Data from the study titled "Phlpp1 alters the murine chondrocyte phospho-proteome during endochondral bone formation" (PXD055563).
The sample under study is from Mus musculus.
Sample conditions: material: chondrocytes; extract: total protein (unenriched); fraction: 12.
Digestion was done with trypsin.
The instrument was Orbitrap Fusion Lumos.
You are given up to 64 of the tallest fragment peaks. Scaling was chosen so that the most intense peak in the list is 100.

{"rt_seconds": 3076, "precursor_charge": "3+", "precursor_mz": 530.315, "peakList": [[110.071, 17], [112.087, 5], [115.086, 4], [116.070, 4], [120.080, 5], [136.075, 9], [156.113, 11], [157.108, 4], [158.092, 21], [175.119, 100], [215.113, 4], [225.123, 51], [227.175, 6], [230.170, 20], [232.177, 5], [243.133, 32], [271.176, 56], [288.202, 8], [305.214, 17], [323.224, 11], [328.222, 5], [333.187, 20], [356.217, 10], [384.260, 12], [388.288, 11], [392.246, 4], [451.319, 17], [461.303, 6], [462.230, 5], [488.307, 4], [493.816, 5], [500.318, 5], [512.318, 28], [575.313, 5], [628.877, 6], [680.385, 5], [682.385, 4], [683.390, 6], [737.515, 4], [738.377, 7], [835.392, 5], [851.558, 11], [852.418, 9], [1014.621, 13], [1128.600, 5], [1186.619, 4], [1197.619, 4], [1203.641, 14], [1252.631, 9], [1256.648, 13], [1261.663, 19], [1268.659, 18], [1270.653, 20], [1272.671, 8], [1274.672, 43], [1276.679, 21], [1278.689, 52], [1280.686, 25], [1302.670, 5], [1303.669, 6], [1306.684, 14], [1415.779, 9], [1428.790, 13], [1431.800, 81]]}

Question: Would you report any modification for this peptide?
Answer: Yes, namely a TMTpro tag on the N-terminus and a TMTpro tag on K1.

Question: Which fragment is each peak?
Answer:
imm(R-NH3)	112.087
imm(Y)	136.075
y1-H2O	157.108
y1-NH3	158.092
y1	175.119
y2-NH3	215.113
intact tag	305.214
y3	333.187
y4	462.230
y5	575.313
b5++	628.877
b1	737.515
y6	738.377
y7-NH3	835.392
b2	851.558
y7	852.418
b3	1014.621

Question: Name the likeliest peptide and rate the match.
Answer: [TMTpro]-K[TMTpro]NYLETGR (0.99)

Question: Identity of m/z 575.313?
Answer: The peak at m/z 575.313 is assigned to y5, which represents the last 5 residues (LETGR), charge 1+.

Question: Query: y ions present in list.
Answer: y1, y3, y4, y5, y6 and y7.

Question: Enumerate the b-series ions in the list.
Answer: b1, b2, b3 and b5.

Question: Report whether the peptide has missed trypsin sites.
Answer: missed=1; after K1.